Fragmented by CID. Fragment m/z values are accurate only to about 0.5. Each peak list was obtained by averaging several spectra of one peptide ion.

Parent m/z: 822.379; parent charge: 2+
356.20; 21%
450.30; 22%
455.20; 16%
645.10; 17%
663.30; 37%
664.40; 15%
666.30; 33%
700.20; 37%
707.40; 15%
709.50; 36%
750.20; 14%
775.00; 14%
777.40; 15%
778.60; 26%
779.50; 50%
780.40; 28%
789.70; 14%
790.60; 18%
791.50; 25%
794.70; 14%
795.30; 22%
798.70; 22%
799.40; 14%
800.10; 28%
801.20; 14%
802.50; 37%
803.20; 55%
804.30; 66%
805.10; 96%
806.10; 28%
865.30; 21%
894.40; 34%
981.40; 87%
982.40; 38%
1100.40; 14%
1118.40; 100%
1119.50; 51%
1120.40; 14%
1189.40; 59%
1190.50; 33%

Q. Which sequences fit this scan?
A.
- PEEVAHSDISETSSR - 0.99

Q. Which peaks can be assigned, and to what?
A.
  356.20 b3
  450.30 y4
  455.20 b4
  645.10 y12^2+ or b6-H2O
  663.30 b6
  664.40 b6 13C
  666.30 y6
  709.50 y13^2+
  750.20 b7
  779.50 y7
  780.40 y7 13C
  865.30 b8
  894.40 y8
  981.40 y9
  982.40 y9 13C
  1100.40 y10-H2O
  1118.40 y10
  1119.50 y10 13C
  1189.40 y11
  1190.50 y11 13C

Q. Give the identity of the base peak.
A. The signal at m/z 1118.40 is annotated y10: the last 10 residues (HSDISETSSR), charge 1+.